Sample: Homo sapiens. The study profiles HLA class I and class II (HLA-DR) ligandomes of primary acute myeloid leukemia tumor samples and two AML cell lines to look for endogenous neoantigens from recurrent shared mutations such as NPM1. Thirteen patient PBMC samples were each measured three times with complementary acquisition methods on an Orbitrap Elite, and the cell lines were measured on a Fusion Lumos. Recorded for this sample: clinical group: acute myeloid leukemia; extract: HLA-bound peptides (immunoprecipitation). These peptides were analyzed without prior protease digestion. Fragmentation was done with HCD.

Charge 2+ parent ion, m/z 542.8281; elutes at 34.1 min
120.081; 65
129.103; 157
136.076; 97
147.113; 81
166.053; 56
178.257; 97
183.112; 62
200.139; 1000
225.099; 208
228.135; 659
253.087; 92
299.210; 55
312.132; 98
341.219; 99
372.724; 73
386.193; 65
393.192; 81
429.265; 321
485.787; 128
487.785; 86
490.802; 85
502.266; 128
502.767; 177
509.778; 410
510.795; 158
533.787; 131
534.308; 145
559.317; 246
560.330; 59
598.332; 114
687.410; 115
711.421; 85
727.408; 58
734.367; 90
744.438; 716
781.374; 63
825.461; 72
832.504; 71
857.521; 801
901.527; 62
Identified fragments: 200.139 -> a2, 857.521 -> y9, 744.438 -> y8, 228.135 -> b2, 429.265 -> y9++, 559.317 -> y6, 129.103 -> y1-H2O, 687.410 -> y7, 341.219 -> b3, 711.421 -> b8, 147.113 -> y1, 372.724 -> y8++, 825.461 -> b9, 727.408 -> y8-NH3, 299.210 -> int. IGK
Potential peptides:
1. NIIGKGGANIK: 0.99
Modified residues: none
Formula: C47H85N15O14
Share of listed intensity explained: 62%
Bonds covered: 7 of 10
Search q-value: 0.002
From protein: Vigilin (HDLBP, Q00341)
Location: 595-605
Precursor neutral mass: 1083.642 Da
Order not shown by the fragments: N1-I2, G6-A8